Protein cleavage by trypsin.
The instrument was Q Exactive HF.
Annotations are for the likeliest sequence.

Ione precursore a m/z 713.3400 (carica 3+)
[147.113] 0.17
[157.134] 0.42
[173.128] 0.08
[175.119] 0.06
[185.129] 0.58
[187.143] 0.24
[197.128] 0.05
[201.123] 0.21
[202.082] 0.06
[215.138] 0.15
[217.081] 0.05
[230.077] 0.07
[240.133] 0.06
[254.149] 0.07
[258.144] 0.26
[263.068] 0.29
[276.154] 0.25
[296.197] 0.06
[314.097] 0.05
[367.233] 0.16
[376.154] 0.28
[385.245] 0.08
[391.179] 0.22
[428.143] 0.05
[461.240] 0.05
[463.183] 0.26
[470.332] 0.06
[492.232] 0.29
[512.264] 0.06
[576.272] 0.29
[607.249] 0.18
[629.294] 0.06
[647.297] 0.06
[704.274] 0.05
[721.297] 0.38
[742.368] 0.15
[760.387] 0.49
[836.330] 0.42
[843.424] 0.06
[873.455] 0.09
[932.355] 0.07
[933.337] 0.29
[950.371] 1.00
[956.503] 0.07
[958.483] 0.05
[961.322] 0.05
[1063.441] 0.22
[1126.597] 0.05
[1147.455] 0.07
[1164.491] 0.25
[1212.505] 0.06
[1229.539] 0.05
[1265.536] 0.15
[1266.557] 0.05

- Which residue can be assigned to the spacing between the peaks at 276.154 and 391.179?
  Taking the difference yields 115.025, in agreement with aspartate (D), residue mass 115.027.

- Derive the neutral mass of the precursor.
  Result 2136.998 Da; calc: (m/z − 1.00728) × 3.

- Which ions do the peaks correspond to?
  y1: 147.11
y2: 276.15
y3: 391.18
y4: 492.23
y5: 607.25
y6: 721.30
y7: 836.33
y8: 950.37
y9: 1063.44
y10: 1164.49
y11: 1265.54
b2: 185.13
b4: 385.25
b7: 760.39
y2-H2O: 258.14
y6-NH3: 704.27
y8-H2O: 932.36
y8-NH3: 933.34
y10-NH3: 1147.46
b4-H2O: 367.23
b7-H2O: 742.37
b9-H2O: 956.50
a2: 157.13
int(LS-CO): 173.13
int(LT-CO): 187.14
int(LT-H2O): 197.13
int(LS): 201.12
int(ND-CO): 202.08
int(LT): 215.14
int(DT): 217.08
int(ND): 230.08
int(M(ox)D): 263.07
int(LM(ox)D): 376.15
int(LSLM(ox)): 461.24
int(SLM(ox)D): 463.18

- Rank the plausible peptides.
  {"IALSLM(ox)DLTTLNDNDTDEK": "99%"}

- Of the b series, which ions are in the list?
  b2, b4 and b7.

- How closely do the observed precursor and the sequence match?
  The deviation from the calculated m/z of 713.3438 is -5.4 ppm.

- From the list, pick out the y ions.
  y1, y2, y3, y4, y5, y6, y7, y8, y9, y10 and y11.

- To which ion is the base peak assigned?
  m/z 950.371 is assigned as y8, that is, the last 8 residues (NDNDTDEK), charge 1+.